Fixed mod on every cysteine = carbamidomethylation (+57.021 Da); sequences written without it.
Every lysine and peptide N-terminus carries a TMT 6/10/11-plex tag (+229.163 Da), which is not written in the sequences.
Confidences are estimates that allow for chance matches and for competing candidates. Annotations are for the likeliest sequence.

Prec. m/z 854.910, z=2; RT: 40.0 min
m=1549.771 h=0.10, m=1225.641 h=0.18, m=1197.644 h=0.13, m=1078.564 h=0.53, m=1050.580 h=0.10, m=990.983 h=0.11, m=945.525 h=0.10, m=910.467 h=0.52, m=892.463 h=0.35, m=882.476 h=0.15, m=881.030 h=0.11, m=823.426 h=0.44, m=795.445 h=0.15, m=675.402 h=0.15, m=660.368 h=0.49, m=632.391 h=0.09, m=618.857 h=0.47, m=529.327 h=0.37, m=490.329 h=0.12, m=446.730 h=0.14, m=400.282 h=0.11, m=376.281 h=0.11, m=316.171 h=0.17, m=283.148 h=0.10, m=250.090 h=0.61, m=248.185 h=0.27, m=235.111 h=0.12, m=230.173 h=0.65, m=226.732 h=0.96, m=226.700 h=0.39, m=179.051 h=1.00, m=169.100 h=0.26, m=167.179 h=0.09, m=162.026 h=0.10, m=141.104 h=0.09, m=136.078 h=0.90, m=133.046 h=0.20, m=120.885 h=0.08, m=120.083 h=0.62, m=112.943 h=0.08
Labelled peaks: 179.051 [y1+], 250.090 [y2+], 400.282 [b2+], 529.327 [b3+], 660.368 [b4+], 823.426 [b5+], 910.467 [b6+], 1078.564 [b8+], 1225.641 [b9+], 892.463 [b6-H2O+], 795.445 [a5+], 882.476 [a6+], 1050.580 [a8+], 1197.644 [a9+], 141.104 [internal PA-CO], 169.100 [internal PA], 235.111 [internal YA], 316.171 [internal PAF], 120.083 [immonium F], 133.046 [immonium C(cam)], 136.078 [immonium Y], 230.173 [whole tag]
Putative peptide: GIEMYSPAFYAAC
Confidence in the match: firm
Calculated monoisotopic mass: 1707.7840 Da; Share of listed intensity explained: 70%; Bond coverage: 9 of 12; Observed mass: 1707.805 Da; Order not shown by the fragments: G1-I2, P7-A8, Y10-A11

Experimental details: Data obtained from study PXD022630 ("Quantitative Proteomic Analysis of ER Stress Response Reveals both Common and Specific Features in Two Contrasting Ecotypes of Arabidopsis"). Origin (species): Arabidopsis thaliana. Recorded for this sample: material: whole seedlings. Enzyme used for proteolysis: trypsin. Spectra were recorded on Q Exactive using HCD fragmentation.